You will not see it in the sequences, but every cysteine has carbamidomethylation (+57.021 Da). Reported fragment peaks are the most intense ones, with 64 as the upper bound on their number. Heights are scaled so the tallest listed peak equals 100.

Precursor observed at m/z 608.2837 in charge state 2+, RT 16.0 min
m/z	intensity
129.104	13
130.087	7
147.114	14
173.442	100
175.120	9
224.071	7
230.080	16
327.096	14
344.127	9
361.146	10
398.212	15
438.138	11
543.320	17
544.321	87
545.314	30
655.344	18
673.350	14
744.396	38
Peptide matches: {"DNNQAEPSNVK": "good, 90%"}
PTMs: none
Error: +0.1 ppm
Matched intensity: 31%
Protein: Biotin synthase (bioB, Q8REU0)
Protein positions: 23-33
Protein's organism: Fusobacterium nucleatum
Explained peaks:
147.114 → y(1)+
673.350 → y(6)+
744.396 → y(7)+
230.080 → b(2)+
129.104 → y(1)-H2O+
130.087 → y(1)-NH3+
655.344 → y(6)-H2O+
327.096 → b(3)-NH3+

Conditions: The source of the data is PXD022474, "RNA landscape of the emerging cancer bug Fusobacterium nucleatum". The sample is from Fusobacterium nucleatum subsp. nucleatum ATCC 23726. Cleavage enzyme: trypsin. Setup: Orbitrap Fusion, HCD.